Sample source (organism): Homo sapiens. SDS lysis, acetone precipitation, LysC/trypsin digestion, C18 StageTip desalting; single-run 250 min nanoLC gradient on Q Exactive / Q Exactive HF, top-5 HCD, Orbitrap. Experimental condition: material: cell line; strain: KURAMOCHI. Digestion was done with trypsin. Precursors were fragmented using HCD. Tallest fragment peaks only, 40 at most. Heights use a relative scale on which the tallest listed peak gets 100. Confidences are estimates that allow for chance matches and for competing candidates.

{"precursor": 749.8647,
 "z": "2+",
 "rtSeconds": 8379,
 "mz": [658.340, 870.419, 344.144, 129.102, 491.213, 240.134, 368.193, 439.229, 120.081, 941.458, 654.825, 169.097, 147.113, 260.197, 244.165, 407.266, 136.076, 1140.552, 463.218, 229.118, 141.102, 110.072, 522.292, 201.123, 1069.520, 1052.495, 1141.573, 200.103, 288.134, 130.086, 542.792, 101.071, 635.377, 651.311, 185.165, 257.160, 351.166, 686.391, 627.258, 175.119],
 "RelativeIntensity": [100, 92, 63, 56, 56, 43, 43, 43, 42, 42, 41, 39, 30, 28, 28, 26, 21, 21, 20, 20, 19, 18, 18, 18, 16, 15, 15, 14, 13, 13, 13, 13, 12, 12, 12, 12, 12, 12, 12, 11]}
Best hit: (+43.01)-FPAAQAPDPSETPK
Estimated probability: 0.99
Modifications: carbamylation on the N-terminus; Calculated monoisotopic mass: 1497.7100 Da; Mass error: +3.3 ppm; Intensity explained: 58%; Cleavages seen: 9 of 13; Protein match: Actin-binding LIM protein 1 (ABLIM1, O14639); Organism: Homo sapiens; Measured neutral mass: 1497.715 Da
Fragment matches: Imm-Q (101.07); Imm-F (120.08); y1-H2O (129.10); y1-NH3 (130.09); y1 (147.11); internal-PAA (240.13); y2 (244.17); b2 (288.13); internal-PAAQ (368.19); internal-PAAQA (439.23); internal-PDPSET (627.26); y13^2+ (654.83); y6 (658.34); y8 (870.42); y9 (941.46); y10-NH3 (1052.50); y10 (1069.52); y11 (1140.55)